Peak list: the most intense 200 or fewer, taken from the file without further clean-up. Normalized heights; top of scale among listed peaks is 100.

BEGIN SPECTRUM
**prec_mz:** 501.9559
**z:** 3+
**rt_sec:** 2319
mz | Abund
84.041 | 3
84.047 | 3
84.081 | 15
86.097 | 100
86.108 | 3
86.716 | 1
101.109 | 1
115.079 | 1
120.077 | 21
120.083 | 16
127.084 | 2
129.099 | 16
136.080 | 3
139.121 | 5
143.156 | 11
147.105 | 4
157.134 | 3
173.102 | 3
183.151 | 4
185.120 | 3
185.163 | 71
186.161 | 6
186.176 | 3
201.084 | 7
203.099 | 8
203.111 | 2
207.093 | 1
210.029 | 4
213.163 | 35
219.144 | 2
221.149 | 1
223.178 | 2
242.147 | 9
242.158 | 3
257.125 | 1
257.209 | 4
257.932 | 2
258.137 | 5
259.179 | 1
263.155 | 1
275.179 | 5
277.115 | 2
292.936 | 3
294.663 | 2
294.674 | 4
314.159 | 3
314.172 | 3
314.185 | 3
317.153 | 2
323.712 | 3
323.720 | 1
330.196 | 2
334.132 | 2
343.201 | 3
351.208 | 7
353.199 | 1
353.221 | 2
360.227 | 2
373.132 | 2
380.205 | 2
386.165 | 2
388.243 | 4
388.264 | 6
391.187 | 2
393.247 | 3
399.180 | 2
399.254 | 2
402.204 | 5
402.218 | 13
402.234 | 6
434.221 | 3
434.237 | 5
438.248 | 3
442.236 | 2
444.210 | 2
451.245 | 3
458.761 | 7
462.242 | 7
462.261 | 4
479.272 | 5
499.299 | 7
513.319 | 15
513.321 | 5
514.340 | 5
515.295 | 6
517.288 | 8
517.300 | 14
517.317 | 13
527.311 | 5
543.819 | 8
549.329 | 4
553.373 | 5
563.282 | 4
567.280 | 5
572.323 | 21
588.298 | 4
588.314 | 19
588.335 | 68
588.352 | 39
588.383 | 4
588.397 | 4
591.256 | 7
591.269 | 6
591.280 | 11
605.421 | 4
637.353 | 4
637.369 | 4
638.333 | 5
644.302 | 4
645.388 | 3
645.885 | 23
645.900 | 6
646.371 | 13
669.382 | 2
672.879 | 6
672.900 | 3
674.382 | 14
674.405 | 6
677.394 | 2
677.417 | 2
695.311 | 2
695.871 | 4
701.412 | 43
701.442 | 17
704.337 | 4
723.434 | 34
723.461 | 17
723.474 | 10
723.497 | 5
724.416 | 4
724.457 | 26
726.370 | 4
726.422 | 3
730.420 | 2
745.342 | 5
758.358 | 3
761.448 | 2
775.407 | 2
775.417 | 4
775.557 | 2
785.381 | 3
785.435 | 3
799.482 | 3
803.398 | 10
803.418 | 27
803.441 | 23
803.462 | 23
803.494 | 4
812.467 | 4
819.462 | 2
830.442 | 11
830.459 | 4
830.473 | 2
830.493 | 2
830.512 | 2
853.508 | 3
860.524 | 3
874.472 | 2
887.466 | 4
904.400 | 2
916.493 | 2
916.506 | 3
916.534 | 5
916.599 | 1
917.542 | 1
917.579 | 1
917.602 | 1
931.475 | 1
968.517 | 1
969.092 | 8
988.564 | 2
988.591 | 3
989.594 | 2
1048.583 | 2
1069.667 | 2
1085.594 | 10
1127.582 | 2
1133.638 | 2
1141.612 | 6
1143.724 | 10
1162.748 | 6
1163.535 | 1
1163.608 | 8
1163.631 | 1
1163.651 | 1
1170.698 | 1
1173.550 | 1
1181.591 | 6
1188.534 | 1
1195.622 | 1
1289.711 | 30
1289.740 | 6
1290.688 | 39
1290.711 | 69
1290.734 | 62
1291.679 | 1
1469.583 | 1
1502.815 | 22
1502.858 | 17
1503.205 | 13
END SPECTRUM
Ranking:
  LVKDAFEIAELQK	highly likely
Theoretical neutral mass: 1502.8344 Da
Error: +7.6 ppm
Matched intensity: 29%
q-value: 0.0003
Order not shown by the fragments: E10-K13
Peak labels: Imm-K-NH3 (84.081), Imm-L/I (86.097), Imm-F (120.083), a2 (185.163), b2 (213.163), y5++ (294.674), internal EIA (314.172), y6++ (351.208), b7++ (402.218), b8++ (458.761), y4 (517.300), b5 (527.311), y5 (588.335), y11-H2O++ (637.353), b6 (674.382), y12++ (695.871), y6 (701.412), b7 (803.441), y7-H2O (812.467), y7 (830.459), b8 (916.506), y9 (1048.583), y10 (1163.608)

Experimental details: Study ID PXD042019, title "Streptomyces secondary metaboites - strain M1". Derived from Streptomyces globisporus. A Streptomyces globisporus isolate (strain M1) from the rhizosphere of a traditional medicinal plant was characterised as a source of antimicrobial secondary metabolites. Its intracellular proteome from mycelium of a three-day broth culture was profiled by a single label-free shotgun proteomics run. Cleavage enzyme: trypsin. The instrument in this experiment was TripleTOF 5600.